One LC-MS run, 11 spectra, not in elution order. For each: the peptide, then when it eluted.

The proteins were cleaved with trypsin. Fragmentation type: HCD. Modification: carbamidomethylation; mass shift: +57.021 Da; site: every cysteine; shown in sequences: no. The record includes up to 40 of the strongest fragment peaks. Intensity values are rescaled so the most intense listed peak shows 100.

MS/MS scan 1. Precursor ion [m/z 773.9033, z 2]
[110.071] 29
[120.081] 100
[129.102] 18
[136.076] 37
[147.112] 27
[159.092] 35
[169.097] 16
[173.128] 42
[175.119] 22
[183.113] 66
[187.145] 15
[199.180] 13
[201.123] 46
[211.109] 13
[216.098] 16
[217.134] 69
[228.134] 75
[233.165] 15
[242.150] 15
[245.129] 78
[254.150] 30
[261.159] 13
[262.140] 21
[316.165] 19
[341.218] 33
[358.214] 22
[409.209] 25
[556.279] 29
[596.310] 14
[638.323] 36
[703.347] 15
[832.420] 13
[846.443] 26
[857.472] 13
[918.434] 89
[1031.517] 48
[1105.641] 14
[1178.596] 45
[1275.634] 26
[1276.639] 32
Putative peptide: LSAPFISQFFFDK
Confidence: 0.99
Matched peaks: 120.081 (imm F); 129.102 (y1-H2O+); 147.112 (y1+); 169.097 (int(AP)); 173.128 (a2+); 183.113 (b2-H2O+); 201.123 (b2+); 216.098 (int(SQ)); 217.134 (int(PF-CO)); 233.165 (int(FI-CO)); 245.129 (int(PF)); 254.150 (b3-H2O+); 261.159 (int(FI)); 262.140 (y2+); 316.165 (int(APF)); 358.214 (int(PFI)); 409.209 (y3+); 556.279 (y4+); 638.323 (y10++); 703.347 (y5+); 918.434 (y7+); 1031.517 (y8+); 1178.596 (y9+); 1275.634 (y10+); 1276.639 (y10+ 13C)
RT: 82.5 min

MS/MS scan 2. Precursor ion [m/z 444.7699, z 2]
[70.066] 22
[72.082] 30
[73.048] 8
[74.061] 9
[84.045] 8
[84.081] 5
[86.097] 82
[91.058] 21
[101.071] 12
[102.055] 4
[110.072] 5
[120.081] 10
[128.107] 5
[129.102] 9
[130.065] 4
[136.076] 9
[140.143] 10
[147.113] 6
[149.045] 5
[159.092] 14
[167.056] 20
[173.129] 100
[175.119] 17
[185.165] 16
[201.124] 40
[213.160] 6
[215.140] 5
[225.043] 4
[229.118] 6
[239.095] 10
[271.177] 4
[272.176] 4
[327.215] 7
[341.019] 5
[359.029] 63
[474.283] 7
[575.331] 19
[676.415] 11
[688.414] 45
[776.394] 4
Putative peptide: TVLTWIR
Confidence: 0.95
Matched peaks: 72.082 (imm V); 74.061 (a1+); 86.097 (imm L/I); 159.092 (imm W); 173.129 (a2+); 175.119 (y1+); 185.165 (int(VL-CO)); 201.124 (b2+); 213.160 (int(VL)); 215.140 (int(LT)); 271.177 (y2-NH3+); 474.283 (y3+); 575.331 (y4+); 688.414 (y5+)
RT: 46.6 min

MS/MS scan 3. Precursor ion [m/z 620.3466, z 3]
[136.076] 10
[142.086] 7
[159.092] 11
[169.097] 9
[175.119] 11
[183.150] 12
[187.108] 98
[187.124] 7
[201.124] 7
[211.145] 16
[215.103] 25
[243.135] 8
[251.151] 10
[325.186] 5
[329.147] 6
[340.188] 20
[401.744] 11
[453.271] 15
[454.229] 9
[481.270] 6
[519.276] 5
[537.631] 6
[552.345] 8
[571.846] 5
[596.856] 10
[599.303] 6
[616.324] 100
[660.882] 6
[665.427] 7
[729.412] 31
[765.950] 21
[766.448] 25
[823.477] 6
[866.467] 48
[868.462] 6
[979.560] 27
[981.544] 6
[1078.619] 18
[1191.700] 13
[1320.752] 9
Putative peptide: DVNPLEIVLHLPALCR
Confidence: 0.99
Matched peaks: 169.097 (int(PA)); 175.119 (y1+); 183.150 (int(PL-CO)); 187.108 (a2+); 211.145 (int(PL)); 215.103 (b2+); 243.135 (int(LE)); 251.151 (int(LH)); 325.186 (int(NPL)); 329.147 (b3+); 340.188 (int(PLE)); 453.271 (int(PLEI)); 454.229 (int(NPLE)); 519.276 (y4+); 552.345 (int(PLEIV)); 599.303 (y5-NH3+); 616.324 (y5+); 660.882 (y11++); 665.427 (int(PLEIVL)); 729.412 (y6+); 765.950 (y13++); 766.448 (y13++ 13C); 866.467 (y7+); 979.560 (y8+); 1078.619 (y9+); 1191.700 (y10+); 1320.752 (y11+)
RT: 90.4 min

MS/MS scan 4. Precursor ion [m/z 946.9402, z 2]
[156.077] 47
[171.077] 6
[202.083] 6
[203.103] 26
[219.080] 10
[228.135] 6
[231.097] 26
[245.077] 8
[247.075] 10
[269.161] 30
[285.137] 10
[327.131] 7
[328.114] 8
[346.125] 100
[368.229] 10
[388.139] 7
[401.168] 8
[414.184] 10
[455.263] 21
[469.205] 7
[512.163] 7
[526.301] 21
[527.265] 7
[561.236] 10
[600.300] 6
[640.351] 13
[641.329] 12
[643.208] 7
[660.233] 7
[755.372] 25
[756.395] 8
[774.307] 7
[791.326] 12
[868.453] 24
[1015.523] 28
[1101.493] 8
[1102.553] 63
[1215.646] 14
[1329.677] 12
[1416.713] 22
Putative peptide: TEDMSNLSFLNDASVLH
Confidence: 0.99
Matched peaks: 156.077 (y1+); 202.083 (int(SN)); 203.103 (a2+); 219.080 (int(MS)); 228.135 (int(NL)); 231.097 (b2+); 245.077 (int(ED)); 247.075 (int(DM)); 269.161 (y2+); 328.114 (b3-H2O+); 346.125 (b3+); 368.229 (y3+); 455.263 (y4+); 526.301 (y5+); 641.329 (y6+); 660.233 (b6-H2O+); 755.372 (y7+); 774.307 (b7-NH3+); 791.326 (b7+); 868.453 (y8+); 1015.523 (y9+); 1102.553 (y10+); 1215.646 (y11+); 1329.677 (y12+); 1416.713 (y13+)
RT: 67.3 min

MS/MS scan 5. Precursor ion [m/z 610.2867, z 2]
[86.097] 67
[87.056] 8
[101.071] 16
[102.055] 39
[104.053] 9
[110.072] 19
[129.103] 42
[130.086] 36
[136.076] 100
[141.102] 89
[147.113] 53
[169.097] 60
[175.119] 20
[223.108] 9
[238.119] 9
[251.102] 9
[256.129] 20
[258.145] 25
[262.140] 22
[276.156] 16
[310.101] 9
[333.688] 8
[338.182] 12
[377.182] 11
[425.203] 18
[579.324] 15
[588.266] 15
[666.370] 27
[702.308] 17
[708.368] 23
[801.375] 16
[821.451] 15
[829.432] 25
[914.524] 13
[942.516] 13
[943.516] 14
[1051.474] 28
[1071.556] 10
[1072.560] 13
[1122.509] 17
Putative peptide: PASYVNYYDK
Confidence: 0.99
Matched peaks: 87.056 (imm N); 129.103 (y1-H2O+); 130.086 (y1-NH3+); 136.076 (imm Y); 141.102 (a2+); 147.113 (y1+); 169.097 (b2+); 223.108 (int(SY-CO)); 238.119 (b3-H2O+); 251.102 (int(SY)); 256.129 (b3+); 262.140 (y2+); 377.182 (int(YVN)); 425.203 (y3+); 588.266 (y4+); 702.308 (y5+); 801.375 (y6+); 1051.474 (y8+); 1122.509 (y9+)
RT: 28.3 min

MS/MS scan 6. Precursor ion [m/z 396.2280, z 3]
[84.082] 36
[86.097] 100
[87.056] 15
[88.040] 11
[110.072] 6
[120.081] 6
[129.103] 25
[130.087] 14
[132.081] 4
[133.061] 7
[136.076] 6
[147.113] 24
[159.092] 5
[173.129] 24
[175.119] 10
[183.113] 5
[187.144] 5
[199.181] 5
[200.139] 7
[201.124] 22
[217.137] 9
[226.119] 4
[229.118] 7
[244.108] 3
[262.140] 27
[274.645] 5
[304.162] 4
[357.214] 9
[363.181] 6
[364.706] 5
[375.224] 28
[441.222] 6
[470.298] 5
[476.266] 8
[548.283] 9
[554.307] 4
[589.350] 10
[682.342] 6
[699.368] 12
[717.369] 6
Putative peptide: KVELNDILDK
Confidence: 0.99
Matched peaks: 84.082 (imm K-NH3); 86.097 (imm L/I); 87.056 (imm N); 88.040 (imm D); 129.103 (y1-H2O+); 130.087 (y1-NH3+); 147.113 (y1+); 201.124 (int(VE-CO)); 229.118 (int(VE)); 262.140 (y2+); 357.214 (b3+); 375.224 (y3+); 470.298 (b4+); 682.342 (b6-NH3+); 699.368 (b6+)
RT: 37.9 min

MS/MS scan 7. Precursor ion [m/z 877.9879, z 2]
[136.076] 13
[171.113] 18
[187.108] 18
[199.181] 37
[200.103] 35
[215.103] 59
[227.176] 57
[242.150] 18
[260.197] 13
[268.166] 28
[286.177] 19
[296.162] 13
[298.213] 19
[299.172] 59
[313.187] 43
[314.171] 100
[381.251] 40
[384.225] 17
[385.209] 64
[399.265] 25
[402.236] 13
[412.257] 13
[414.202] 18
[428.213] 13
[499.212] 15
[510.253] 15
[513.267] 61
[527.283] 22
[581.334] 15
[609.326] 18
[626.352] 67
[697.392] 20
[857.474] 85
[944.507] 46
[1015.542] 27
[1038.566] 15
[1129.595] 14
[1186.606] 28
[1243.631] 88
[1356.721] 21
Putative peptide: LLATLGGNASPSAQDVLK
Confidence: 0.99
Matched peaks: 199.181 (a2+); 227.176 (b2+); 260.197 (y2+); 268.166 (int(LAT-H2O)); 286.177 (int(LAT)); 298.213 (b3+); 381.251 (b4-H2O+); 399.265 (b4+); 414.202 (int(AQDV)); 499.212 (int(PSAQD)); 857.474 (y8+); 944.507 (y9+); 1015.542 (y10+); 1129.595 (y11+); 1186.606 (y12+); 1243.631 (y13+); 1356.721 (y14+)
RT: 48.2 min

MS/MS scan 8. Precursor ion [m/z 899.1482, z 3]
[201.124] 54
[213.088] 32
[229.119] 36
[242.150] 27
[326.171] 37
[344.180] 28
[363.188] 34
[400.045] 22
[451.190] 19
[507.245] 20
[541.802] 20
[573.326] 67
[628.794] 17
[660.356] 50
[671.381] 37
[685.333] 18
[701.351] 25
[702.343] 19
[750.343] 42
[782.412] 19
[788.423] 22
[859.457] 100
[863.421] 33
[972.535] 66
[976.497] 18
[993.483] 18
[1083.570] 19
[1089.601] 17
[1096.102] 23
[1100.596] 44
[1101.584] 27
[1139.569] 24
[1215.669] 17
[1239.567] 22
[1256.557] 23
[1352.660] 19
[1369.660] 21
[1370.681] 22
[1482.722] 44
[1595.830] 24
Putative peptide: ETLYPSEHIADLLIQLAQSPLSEK
Confidence: 0.99
Matched peaks: 201.124 (int(LS)); 213.088 (b2-H2O+); 229.119 (int(DL)); 242.150 (int(IQ)); 326.171 (b3-H2O+); 344.180 (b3+); 363.188 (y3+); 451.190 (int(PSEH)); 507.245 (b4+); 541.802 (y10-H2O++); 573.326 (y5+); 628.794 (b11++); 660.356 (y6+); 685.333 (b12++); 788.423 (y7+); 859.457 (y8+); 972.535 (y9+); 1083.570 (y10-NH3+); 1100.596 (y10+); 1101.584 (b20-H2O++); 1369.660 (b12+); 1595.830 (b14+)
RT: 93.0 min

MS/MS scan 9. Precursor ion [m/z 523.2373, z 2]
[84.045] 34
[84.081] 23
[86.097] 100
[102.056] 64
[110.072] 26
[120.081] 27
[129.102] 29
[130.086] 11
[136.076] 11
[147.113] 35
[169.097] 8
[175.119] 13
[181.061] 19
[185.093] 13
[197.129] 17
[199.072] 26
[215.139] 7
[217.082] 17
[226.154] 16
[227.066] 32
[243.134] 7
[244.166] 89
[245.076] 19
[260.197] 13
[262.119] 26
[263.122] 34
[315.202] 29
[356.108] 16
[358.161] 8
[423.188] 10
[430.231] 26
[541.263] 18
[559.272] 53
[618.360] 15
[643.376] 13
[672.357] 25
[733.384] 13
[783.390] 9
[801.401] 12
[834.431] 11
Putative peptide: EDEIEDAPK
Confidence: 0.99
Matched peaks: 84.045 (imm E-H2O); 84.081 (imm K-NH3); 86.097 (imm L/I); 102.056 (a1+); 129.102 (y1-H2O+); 130.086 (y1-NH3+); 147.113 (y1+); 169.097 (int(AP)); 215.139 (int(EI-CO)); 217.082 (a2+); 226.154 (y2-H2O+); 227.066 (b2-H2O+); 243.134 (int(EI)); 244.166 (y2+); 245.076 (b2+); 315.202 (y3+); 356.108 (b3-H2O+); 358.161 (int(DEI)); 430.231 (y4+); 541.263 (y5-H2O+); 559.272 (y5+); 672.357 (y6+); 783.390 (y7-H2O+); 801.401 (y7+)
RT: 15.4 min

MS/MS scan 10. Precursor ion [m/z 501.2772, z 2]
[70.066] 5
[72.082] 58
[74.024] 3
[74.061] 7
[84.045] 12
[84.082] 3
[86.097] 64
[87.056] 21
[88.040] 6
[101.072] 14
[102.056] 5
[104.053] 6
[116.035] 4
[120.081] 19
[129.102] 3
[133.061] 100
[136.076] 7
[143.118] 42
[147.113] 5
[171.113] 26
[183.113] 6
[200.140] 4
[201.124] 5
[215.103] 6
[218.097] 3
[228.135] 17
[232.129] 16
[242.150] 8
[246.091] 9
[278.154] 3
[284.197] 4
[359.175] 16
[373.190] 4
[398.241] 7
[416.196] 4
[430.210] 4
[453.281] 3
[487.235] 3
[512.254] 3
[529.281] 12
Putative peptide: AVINMLQVN
Confidence: 0.99
Matched peaks: 72.082 (imm V); 84.045 (imm Q-NH3); 86.097 (imm L/I); 87.056 (imm N); 101.072 (imm Q); 104.053 (imm M); 116.035 (y1-NH3+); 133.061 (y1+); 143.118 (a2+); 171.113 (b2+); 200.140 (int(IN-CO)); 215.103 (y2-NH3+); 218.097 (int(NM-CO)); 228.135 (int(IN)); 232.129 (y2+); 242.150 (int(LQ)); 246.091 (int(NM)); 284.197 (b3+); 359.175 (int(INM)); 373.190 (int(MLQ)); 398.241 (b4+); 487.235 (int(NMLQ)); 512.254 (b5-NH3+); 529.281 (b5+)
RT: 53.2 min

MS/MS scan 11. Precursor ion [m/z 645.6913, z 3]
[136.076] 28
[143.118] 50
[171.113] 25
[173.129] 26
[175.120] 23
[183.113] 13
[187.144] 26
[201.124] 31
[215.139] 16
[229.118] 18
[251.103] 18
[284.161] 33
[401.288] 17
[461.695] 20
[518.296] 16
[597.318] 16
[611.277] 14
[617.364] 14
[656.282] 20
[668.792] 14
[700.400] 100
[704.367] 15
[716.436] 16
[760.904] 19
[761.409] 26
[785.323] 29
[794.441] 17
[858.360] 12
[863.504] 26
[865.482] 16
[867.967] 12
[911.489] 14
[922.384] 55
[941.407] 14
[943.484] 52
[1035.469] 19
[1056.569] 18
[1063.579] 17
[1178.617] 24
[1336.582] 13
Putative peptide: ISTILVDHLGADPSDLLR
Confidence: 0.99
Matched peaks: 143.118 (int(LG-CO)); 171.113 (int(LG)); 173.129 (a2+); 175.120 (y1+); 183.113 (b2-H2O+); 187.144 (int(TI-CO)); 201.124 (b2+); 215.139 (int(TI)); 229.118 (int(DL)); 284.161 (b3-H2O+); 401.288 (y3+); 597.318 (y11++); 700.400 (y6+); 704.367 (y13++); 760.904 (y14++); 761.409 (y14++ 13C); 867.967 (y16++); 911.489 (y17++); 943.484 (y9+); 1056.569 (y10+)
RT: 64.1 min